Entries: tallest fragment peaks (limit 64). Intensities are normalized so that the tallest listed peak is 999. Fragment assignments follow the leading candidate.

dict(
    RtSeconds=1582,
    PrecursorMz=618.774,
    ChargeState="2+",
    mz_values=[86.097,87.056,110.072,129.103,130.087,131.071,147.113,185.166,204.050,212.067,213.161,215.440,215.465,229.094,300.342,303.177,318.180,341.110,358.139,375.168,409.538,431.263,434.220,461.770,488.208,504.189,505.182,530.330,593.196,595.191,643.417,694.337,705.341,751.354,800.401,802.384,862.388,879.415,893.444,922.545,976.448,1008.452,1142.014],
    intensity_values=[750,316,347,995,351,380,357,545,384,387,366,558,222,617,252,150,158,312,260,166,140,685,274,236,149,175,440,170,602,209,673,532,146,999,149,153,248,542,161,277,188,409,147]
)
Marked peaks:
mz,ion
303.177,y2 +QR
434.220,y3 +M
694.337,y5 +PY
751.354,y6 +G
879.415,y7 +Q
1008.452,y8 +E
229.094,b2 +NN
358.139,b3 +E
862.388,y7-NH3
212.067,b2-NH3
341.110,b3-NH3
87.056,a1
Assignment: NNEQGPYMQR
Confidence in the match: 0.99
Calculated monoisotopic mass: 1235.5353 Da
Share of listed intensity explained: 32%
Bond coverage: 6 of 9
Protein: RNA-binding protein, putative (PF3D7_1360900.1, C0H5J5)
Protein positions: 368-377
Species: Plasmodium falciparum
Precursor neutral mass: 1235.533 Da
Order taken from the database: P6-Y7, Q9-R10

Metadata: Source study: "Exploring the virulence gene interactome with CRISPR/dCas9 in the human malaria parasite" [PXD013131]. The sample was obtained from Plasmodium falciparum 3D7. Conditions of this sample: strain: 3D7. Enzyme used for proteolysis: trypsin. Acquired on Q Exactive HF-X with HCD.